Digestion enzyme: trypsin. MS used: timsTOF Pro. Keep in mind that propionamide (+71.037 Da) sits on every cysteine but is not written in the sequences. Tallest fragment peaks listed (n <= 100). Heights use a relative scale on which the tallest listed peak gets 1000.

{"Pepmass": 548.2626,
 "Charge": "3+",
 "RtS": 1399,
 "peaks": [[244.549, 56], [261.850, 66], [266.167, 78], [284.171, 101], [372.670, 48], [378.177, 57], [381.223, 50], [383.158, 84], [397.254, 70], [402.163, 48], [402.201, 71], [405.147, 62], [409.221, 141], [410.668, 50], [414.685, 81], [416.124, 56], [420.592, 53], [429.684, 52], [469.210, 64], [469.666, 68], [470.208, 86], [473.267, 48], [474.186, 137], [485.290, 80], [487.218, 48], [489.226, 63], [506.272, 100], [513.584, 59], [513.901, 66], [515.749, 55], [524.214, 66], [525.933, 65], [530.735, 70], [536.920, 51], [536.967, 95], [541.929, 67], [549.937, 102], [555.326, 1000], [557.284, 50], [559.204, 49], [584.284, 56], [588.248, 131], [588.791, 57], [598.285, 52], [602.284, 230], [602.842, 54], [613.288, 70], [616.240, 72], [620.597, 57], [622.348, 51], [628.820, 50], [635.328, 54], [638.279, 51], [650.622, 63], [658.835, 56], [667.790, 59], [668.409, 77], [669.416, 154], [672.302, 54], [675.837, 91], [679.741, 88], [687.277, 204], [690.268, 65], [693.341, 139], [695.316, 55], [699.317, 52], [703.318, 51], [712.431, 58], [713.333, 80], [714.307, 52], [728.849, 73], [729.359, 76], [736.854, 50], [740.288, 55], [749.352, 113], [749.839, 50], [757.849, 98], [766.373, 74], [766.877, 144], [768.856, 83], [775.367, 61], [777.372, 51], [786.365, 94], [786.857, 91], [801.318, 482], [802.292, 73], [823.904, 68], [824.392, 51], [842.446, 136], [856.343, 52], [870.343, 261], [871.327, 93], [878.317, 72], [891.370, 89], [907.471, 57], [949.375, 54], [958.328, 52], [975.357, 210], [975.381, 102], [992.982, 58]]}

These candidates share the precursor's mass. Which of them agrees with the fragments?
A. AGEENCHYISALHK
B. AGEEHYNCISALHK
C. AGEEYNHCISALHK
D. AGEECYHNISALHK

B. Match counts for b and y ions: 10 for A, 14 for B, 12 for C and 10 for D.

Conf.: 99%
Labelled peaks: 284.171 is y2+, 397.254 is y3+, 409.221 is internal SALH, 524.214 is b5+, 555.326 is y5+, 588.248 is b10++, 628.820 is y10++, 668.409 is y6+, 687.277 is b6+, 693.341 is y11++, 749.352 is y12-NH3++, 757.849 is y12++, 777.372 is y13-H2O++, 786.365 is y13++, 801.318 is b7+, 842.446 is y7+, 958.328 is b8-NH3+, 975.357 is b8+